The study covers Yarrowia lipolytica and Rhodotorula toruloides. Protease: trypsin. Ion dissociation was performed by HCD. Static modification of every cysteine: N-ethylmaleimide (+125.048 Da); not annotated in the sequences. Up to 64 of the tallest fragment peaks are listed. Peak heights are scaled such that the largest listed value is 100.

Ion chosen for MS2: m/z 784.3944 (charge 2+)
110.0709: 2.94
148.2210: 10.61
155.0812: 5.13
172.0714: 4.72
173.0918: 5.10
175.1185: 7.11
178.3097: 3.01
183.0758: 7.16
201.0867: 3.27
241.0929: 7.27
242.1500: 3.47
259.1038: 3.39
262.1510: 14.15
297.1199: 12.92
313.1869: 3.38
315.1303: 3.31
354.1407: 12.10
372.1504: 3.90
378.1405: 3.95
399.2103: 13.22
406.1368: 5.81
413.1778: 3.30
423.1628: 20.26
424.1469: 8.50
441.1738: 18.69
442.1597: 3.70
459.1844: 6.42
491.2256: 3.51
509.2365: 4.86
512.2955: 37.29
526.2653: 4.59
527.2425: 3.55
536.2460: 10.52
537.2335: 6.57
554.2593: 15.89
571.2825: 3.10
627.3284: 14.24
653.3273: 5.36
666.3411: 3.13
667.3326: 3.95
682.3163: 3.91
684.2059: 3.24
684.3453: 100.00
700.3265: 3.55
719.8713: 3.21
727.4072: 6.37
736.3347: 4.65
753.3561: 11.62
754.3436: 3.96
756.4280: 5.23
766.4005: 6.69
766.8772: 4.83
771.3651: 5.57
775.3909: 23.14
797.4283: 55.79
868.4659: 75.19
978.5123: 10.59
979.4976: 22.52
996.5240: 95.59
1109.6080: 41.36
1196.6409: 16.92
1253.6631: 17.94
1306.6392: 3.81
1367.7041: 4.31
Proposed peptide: EANGSIQAIGDLHSR
How sure: confident
Chemical formula: C64H106N22O24
Calculated mass: 1566.7750 Da
Mass error: -0.5 ppm
Explained intensity: 83%
Backbone bonds with an ion: 14 of 14
Neutral mass: 1566.774 Da
Order taken from the database: none
Fragment assignments:
mz,ion
684.3453,y6
996.5240,y9
868.4659,y8
797.4283,y7
1109.6080,y10
512.2955,y4
775.3909,parent-H2O++
979.4976,y9-NH3
441.1738,b5-H2O
1253.6631,y12
1196.6409,y11
554.2593,b6-H2O
627.3284,y5
262.1510,y2
399.2103,y3
297.1199,b3-H2O
354.1407,b4-H2O
753.3561,b8-H2O
978.5123,y9-H2O
241.0929,internal-NGS-H2O
183.0758,b2-H2O
175.1185,y1
459.1844,b5
771.3651,b8
173.0918,a2
172.0714,internal-NG
1367.7041,y13
754.3436,b8-NH3
682.3163,b7-H2O
372.1504,b4
1306.6392,b13
442.1597,b5-NH3
700.3265,b7
242.1500,internal-IQ
259.1038,internal-NGS
313.1869,internal-IQA
315.1303,b3
201.0867,b2
719.8713,y14++
110.0709,immonium H